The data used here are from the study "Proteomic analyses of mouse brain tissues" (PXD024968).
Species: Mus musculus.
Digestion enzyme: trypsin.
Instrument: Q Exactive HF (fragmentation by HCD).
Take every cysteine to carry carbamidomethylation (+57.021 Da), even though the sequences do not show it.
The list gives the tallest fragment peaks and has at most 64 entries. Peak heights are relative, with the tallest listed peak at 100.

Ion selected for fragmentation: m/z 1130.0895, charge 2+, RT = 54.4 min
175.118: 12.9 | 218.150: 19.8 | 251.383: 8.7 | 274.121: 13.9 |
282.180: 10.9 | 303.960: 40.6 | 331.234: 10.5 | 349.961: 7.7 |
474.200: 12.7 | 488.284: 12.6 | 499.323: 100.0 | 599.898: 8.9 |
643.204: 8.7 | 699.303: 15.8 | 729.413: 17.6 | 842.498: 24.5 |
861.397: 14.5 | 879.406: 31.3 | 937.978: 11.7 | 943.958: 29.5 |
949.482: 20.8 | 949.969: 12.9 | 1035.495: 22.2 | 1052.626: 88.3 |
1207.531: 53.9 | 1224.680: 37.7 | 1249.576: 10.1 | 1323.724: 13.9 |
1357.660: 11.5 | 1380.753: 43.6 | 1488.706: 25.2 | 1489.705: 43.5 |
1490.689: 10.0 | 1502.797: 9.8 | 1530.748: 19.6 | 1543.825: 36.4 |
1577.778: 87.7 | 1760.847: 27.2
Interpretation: ICAENKYGVGDPILTEPAIAK (confidence 99%)
Mods: only the fixed ones
Molecular formula: C100H163N25O32S
Calculated mass: 2258.1617 Da
Precursor error: +1.2 ppm
Matched intensity: 63%
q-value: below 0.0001
Organism: Mus musculus
Neutral mass: 2258.164 Da
Fragment matches:
m/z 218.15: y2+
m/z 274.12: b2+
m/z 282.18: int PAI
m/z 331.23: y3+
m/z 474.20: b4+
m/z 499.32: y5+
m/z 699.30: b6-NH3+
m/z 729.41: y7+
m/z 842.50: y8+
m/z 861.40: b7-H2O+
m/z 879.41: b7+
m/z 949.48: y18-NH3++
m/z 1035.50: b9+
m/z 1052.63: y10+
m/z 1207.53: b11+
m/z 1224.68: y12+
m/z 1380.75: y14+
m/z 1530.75: b14+
m/z 1543.83: y15+
m/z 1760.85: b16+